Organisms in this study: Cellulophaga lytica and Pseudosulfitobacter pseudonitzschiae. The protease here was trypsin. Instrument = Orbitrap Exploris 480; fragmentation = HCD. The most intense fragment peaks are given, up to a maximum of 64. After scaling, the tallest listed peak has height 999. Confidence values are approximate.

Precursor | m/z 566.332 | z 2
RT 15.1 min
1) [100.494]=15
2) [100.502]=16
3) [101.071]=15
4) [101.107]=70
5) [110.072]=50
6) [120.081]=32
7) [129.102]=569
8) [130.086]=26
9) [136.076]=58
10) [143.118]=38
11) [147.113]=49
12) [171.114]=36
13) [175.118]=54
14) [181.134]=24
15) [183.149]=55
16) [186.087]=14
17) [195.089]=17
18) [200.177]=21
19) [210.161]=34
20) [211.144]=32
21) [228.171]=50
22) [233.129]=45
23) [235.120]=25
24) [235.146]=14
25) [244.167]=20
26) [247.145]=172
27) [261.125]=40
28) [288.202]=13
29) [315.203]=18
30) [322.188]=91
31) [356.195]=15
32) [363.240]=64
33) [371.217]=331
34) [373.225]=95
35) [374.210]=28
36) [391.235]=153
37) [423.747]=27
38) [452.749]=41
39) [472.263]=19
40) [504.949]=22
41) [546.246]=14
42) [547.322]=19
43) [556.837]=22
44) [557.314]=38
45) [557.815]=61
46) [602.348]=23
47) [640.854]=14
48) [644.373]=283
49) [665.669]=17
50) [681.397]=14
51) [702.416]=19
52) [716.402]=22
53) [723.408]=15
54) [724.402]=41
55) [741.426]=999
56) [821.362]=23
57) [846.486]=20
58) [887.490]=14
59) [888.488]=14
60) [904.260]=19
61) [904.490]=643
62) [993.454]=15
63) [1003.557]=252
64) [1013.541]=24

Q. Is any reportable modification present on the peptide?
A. The answer is no.

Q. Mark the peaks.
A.
175.118,y1
288.202,y2
547.322,y5
644.373,y6
741.426,y7
371.217,y7^2
904.490,y8
452.749,y8^2
1003.557,y9
228.171,b2
391.235,b3
724.402,y7-NH3
210.161,b2-H2O
211.144,b2-NH3
373.225,b3-H2O
374.210,b3-NH3
101.107,a1
200.177,a2
363.240,a3
557.815,precursor-NH3^2
233.129,YP-CO internal
261.125,YP internal
136.076,imm Y

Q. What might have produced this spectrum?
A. KVYPPTSALR
Confidence: very high

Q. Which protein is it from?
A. N5-carboxyaminoimidazole ribonucleotide synthase (purK, F0REF8, Cellulophaga lytica), residues 93 to 102.

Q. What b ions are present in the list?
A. b2 and b3.

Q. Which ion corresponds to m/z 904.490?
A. The peak at m/z 904.490 is assigned to y8, which represents the last 8 residues (YPPTSALR), charge 1+.